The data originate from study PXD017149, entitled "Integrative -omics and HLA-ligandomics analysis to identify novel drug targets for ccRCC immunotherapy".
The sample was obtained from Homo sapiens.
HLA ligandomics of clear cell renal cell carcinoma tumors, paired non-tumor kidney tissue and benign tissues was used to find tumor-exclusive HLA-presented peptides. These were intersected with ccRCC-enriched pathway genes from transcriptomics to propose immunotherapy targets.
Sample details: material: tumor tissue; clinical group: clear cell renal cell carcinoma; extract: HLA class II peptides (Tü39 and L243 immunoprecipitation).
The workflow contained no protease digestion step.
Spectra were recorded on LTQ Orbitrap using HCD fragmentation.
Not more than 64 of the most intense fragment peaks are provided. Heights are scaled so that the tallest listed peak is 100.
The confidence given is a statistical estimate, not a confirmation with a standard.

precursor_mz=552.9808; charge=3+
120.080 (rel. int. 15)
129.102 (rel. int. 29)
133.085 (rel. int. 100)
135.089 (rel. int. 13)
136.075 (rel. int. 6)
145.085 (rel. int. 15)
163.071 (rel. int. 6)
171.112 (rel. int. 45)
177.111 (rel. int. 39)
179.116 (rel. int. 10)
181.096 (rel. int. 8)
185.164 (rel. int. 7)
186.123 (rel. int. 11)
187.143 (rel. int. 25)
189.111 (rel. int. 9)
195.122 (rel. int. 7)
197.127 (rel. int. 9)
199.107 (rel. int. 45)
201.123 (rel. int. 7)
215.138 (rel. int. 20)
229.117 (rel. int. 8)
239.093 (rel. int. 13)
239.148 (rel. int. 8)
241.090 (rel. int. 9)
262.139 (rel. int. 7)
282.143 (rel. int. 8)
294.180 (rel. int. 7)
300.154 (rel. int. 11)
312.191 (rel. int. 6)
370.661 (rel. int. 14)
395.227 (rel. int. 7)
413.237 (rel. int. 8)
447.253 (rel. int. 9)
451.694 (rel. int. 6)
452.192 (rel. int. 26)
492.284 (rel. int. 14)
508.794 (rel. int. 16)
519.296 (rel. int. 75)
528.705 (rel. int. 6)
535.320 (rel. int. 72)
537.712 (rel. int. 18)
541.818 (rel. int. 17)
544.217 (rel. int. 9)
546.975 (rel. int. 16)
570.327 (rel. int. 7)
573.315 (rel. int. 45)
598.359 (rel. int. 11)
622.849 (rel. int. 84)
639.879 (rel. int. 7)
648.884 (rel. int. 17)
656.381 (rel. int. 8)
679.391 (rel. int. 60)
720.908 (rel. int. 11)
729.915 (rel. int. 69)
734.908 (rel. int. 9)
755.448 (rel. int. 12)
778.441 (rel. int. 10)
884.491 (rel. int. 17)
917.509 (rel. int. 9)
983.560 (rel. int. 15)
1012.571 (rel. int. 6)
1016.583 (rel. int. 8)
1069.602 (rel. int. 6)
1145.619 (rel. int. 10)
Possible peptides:
- TPTLVEVSRNLGKVGS, 99%
Mods: none
Precursor error: -0.0 ppm
Cleavages seen: 10 of 15
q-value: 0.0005
Source protein: Albumin (ALB, P02768)
Precursor neutral mass: 1655.921 Da
Stretches of unproven order: S8-L11, G12-K13, G15-S16
Ions assigned:
- y2, 163.071
- y3, 262.139
- y5, 447.253
- y9, 917.509
- y10, 1016.583
- y10^2+, 508.794
- y11, 1145.619
- y11^2+, 573.315
- y12^2+, 622.849
- y13^2+, 679.391
- y14^2+, 729.915
- y15^2+, 778.441
- y15^3+, 519.296
- b2, 199.107
- b3, 300.154
- b4, 413.237
- y14-H2O^2+, 720.908
- b2-H2O, 181.096
- b3-H2O, 282.143
- b4-H2O, 395.227
- a2, 171.112
- precursor-H2O^3+, 546.975
- internal GK, 186.123
- internal TL-CO, 187.143
- internal TL-H2O, 197.127
- internal VE-CO, 201.123
- internal TL, 215.138
- internal VE, 229.117
- internal PTL-H2O, 294.180
- internal PTL, 312.191